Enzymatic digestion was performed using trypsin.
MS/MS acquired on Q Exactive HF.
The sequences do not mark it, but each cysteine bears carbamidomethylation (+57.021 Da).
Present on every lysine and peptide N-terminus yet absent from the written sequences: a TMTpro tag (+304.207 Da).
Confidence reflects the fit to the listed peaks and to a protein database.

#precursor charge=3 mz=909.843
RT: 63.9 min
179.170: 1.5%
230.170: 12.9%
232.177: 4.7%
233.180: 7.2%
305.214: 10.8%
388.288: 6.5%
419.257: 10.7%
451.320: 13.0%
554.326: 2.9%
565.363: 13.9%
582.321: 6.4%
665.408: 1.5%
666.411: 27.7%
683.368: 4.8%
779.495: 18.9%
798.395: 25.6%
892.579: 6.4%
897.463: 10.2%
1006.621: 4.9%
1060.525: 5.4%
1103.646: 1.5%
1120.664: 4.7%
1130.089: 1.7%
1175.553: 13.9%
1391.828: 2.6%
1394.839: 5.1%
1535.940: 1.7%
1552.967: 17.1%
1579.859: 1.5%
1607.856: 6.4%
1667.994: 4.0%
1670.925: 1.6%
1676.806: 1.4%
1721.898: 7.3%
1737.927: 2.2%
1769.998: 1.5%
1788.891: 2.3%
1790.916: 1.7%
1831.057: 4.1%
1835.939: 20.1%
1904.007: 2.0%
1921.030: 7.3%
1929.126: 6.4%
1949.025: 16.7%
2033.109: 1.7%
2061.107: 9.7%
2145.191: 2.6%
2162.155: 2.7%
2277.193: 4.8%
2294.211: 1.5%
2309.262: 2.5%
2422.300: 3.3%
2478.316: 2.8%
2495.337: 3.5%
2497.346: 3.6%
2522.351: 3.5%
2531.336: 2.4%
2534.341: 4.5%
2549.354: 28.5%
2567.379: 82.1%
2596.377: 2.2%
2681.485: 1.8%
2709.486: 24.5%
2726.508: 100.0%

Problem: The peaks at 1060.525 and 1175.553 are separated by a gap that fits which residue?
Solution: Measured gap 115.028 versus residue mass 115.027: a match to aspartate (D).

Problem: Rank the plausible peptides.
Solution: NYTDVYDKNNLLTNK
ID confidence: 99%
Next best: none

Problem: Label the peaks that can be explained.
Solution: 666.411 -> y3+; 798.395 -> b4+; 1835.939 -> b10+; 779.495 -> y4+; 1552.967 -> y8+; 1949.025 -> b11+; 1175.553 -> b7+; 565.363 -> y2+; 451.320 -> y1+; 305.214 -> whole tag; 419.257 -> b1+; 897.463 -> b5+; 1921.030 -> a11+; 1721.898 -> b9+; 582.321 -> b2+; 892.579 -> y5+; 1607.856 -> b8+; 1060.525 -> b6+; 1006.621 -> y6+; 2277.193 -> b14+; 683.368 -> b3+; 1120.664 -> y7+; 1831.057 -> y10+; 1667.994 -> y9+; 554.326 -> a2+; 2309.262 -> y14+; 1535.940 -> y8-NH3+; 1130.089 -> b14-H2O++; 1579.859 -> a8+; 1103.646 -> y7-NH3+

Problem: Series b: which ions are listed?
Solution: b1, b2, b3, b4, b5, b6, b7, b8, b9, b10, b11 and b14.

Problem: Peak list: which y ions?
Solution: y1, y2, y3, y4, y5, y6, y7, y8, y9, y10 and y14.